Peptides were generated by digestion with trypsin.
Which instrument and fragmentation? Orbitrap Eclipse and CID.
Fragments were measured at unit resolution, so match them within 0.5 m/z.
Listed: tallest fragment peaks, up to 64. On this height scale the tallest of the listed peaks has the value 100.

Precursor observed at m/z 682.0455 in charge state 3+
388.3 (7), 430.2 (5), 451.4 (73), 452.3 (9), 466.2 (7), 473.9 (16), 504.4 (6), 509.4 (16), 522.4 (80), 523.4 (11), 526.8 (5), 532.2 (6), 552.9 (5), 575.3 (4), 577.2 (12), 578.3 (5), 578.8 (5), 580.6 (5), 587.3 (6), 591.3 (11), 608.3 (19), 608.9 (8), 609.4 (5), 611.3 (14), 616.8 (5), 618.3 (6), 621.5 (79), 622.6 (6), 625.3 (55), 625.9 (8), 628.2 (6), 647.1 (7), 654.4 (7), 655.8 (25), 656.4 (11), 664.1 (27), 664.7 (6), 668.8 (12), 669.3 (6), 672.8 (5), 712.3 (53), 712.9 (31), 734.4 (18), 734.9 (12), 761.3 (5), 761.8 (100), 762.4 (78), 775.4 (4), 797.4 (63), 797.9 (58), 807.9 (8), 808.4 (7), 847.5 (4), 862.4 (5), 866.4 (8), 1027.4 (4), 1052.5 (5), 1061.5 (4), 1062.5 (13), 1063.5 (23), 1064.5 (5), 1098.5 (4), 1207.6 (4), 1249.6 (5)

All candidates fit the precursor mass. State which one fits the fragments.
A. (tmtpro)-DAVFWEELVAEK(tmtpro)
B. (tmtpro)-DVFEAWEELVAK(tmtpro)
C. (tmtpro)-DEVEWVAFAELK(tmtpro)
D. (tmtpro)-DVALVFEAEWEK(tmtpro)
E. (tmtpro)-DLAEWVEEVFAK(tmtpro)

It is B, (tmtpro)-DVFEAWEELVAK(tmtpro).

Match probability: 99%
Ions assigned: {"y1": 451.4, "y1 13C": 452.3, "y2-H2O": 504.4, "y2": 522.4, "y2 13C": 523.4, "b6^2+": 526.8, "b7^2+": 591.3, "y3": 621.5, "y3 13C": 622.6, "y8^2+": 625.3, "b8^2+": 655.8, "b9^2+": 712.3, "y4": 734.4, "b10^2+": 761.8, "b11^2+": 797.4, "b5": 866.4, "b6": 1052.5, "y8": 1249.6}